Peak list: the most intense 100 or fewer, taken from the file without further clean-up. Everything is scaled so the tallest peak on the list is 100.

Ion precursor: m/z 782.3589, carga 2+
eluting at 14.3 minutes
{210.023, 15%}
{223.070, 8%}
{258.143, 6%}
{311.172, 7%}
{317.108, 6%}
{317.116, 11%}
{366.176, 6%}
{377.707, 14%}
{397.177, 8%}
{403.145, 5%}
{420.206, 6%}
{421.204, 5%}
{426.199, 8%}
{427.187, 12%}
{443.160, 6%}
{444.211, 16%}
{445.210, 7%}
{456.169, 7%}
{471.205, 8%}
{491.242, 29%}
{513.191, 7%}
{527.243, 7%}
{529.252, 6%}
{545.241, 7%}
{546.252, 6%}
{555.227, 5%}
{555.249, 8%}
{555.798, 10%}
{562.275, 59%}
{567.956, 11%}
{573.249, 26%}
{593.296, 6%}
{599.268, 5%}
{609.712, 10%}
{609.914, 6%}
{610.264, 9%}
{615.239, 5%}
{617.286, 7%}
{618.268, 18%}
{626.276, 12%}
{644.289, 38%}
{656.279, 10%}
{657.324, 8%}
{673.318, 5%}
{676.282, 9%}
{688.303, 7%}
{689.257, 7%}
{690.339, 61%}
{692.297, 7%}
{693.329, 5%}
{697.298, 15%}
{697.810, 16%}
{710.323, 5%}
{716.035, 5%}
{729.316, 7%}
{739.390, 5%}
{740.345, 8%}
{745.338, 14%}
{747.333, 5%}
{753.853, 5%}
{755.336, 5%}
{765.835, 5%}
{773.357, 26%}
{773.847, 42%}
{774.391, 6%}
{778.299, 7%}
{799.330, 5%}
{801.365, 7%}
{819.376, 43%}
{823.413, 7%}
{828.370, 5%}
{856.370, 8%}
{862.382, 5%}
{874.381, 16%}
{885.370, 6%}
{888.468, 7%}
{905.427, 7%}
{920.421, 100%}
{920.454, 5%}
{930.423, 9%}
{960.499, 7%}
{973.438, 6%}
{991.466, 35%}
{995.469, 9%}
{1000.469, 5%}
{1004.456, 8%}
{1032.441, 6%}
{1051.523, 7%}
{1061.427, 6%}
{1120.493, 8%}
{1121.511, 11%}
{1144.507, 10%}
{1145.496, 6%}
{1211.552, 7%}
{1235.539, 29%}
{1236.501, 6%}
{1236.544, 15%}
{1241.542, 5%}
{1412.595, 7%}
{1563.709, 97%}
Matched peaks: 420.206 -> y3 +NMR, 491.242 -> y4 +A, 562.275 -> y5 +A, 690.339 -> y6 +Q, 819.376 -> y7 +E, 920.421 -> y8 +T, 991.466 -> y9 +A, 1120.493 -> y10 +E, 1235.539 -> y11 +D, 618.268 -> y11^2, 697.298 -> y13^2 +SA, 753.853 -> y14^2 +I, 258.143 -> b3 +GIS, 444.211 -> b5 +AD, 573.249 -> b6 +E, 644.289 -> b7 +A, 745.338 -> b8 +T, 874.381 -> b9 +E, 1144.507 -> b12 +QAA, 545.241 -> y5-NH3, 673.318 -> y6-NH3, 801.365 -> y7-H2O, 973.438 -> y9-H2O, 688.303 -> y13-H2O^2, 311.172 -> b4-H2O, 426.199 -> b5-H2O, 555.249 -> b6-H2O, 626.276 -> b7-H2O, 856.370 -> b9-H2O, 1241.542 -> b13-NH3, 773.357 -> prec-H2O^2, 773.847 -> prec-NH3^2, 1563.709 -> prec, 403.145 -> internal SADE, 445.210 -> b5+i, 1236.544 -> y11+i
Leading candidate: GISADEATEQAANMR
Reliability: 99%
Alternatives: none
Modified residues: none
Monoisotopic mass: 1562.6995 Da
Mass error: +2.4 ppm
Matched intensity: 63%
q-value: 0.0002
Precursor neutral mass: 1562.703 Da

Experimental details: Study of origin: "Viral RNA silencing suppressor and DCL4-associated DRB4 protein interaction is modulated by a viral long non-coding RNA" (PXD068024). The sample comes from Nicotiana benthamiana. Sample conditions: material: leaf; treatment: TurboID-EYFP-p14 (bait); extract: streptavidin enrichment of biotinylated proteins; dose: 200 µM biotin; time: 40 h post-infiltration plus 6 h biotin; method: timsTOF Pro 2, DDA. Proteins were digested with trypsin.